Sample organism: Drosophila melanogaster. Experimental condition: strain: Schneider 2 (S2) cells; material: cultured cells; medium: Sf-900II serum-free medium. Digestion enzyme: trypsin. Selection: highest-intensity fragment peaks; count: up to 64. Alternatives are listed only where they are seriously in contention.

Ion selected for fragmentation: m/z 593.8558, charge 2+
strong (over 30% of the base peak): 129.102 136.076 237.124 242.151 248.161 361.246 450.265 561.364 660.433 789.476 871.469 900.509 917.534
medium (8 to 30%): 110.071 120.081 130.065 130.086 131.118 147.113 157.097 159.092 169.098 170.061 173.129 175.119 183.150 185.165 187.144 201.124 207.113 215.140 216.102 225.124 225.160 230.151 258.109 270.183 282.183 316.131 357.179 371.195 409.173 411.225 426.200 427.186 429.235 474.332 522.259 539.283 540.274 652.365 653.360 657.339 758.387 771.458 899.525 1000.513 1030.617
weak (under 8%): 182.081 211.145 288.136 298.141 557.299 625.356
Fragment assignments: {"147.113": "y1", "248.161": "y2", "361.246": "y3", "474.332": "y4", "561.364": "y5", "660.433": "y6", "789.476": "y7", "917.534": "y8", "1030.617": "y9", "157.097": "b2", "270.183": "b3", "130.086": "y1-NH3", "230.151": "y2-H2O", "771.458": "y7-H2O", "899.525": "y8-H2O", "900.509": "y8-NH3", "450.265": "y8-H2O²⁺", "129.102": "a2", "173.129": "internal SL-CO", "187.144": "internal LT-CO", "201.124": "internal SL", "215.140": "internal LT", "242.151": "internal IQ", "258.109": "internal QE", "357.179": "internal QEV", "371.195": "internal IQE", "429.235": "internal EVSL"}
Ranking: {"GVIQEVSLLTK": "99%"}
Modified residues: none
Formula: C53H95N13O17
Calculated monoisotopic mass: 1185.6969 Da
Explained intensity: 61%
Cleavages seen: 9 of 10
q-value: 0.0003
Source protein: Transmembrane emp24 domain-containing protein bai (bai, Q8SXY6)
Species: Drosophila melanogaster
Order not shown by the fragments: G1-V2